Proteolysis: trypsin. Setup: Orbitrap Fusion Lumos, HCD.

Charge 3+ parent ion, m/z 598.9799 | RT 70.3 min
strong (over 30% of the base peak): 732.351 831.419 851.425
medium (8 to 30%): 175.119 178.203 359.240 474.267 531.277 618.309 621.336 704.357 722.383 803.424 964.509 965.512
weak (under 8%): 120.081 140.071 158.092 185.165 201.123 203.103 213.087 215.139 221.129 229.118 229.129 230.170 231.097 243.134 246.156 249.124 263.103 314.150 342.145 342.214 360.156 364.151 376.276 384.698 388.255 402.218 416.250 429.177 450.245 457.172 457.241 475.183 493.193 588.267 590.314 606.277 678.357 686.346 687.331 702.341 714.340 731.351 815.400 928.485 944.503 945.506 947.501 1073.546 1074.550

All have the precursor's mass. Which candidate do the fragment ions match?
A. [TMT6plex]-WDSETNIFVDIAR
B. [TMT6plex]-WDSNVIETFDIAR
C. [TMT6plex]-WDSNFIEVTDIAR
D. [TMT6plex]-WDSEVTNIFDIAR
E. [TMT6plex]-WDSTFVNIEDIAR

B
Matched b and y ion counts: 7 for A, 15 for B, 10 for C, 8 for D and 8 for E.

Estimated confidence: 99%
Explained peaks: 175.119 = y(1)+ | 246.156 = y(2)+ | 359.240 = y(3)+ | 474.267 = y(4)+ | 621.336 = y(5)+ | 722.383 = y(6)+ | 851.425 = y(7)+ | 964.509 = y(8)+ | 416.250 = b(1)+ | 531.277 = b(2)+ | 618.309 = b(3)+ | 732.351 = b(4)+ | 831.419 = b(5)+ | 944.503 = b(6)+ | 1073.546 = b(7)+ | 158.092 = y(1)-NH3+ | 229.129 = y(2)-NH3+ | 342.214 = y(3)-NH3+ | 457.241 = y(4)-NH3+ | 714.340 = b(4)-H2O+ | 388.255 = a(1)+ | 590.314 = a(3)+ | 704.357 = a(4)+ | 803.424 = a(5)+ | 201.123 = DI-CO internal | 203.103 = ET-CO internal | 213.087 = ET-H2O internal | 215.139 = IE-CO internal | 221.129 = TF-CO internal | 229.118 = DI internal | 231.097 = ET internal | 243.134 = IE internal | 249.124 = TF internal | 263.103 = FD internal | 364.151 = TFD internal | 493.193 = ETFD internal | 120.081 = immonium F | 230.170 = whole tag | 945.506 = b(6)+ isotope | 1074.550 = b(7)+ isotope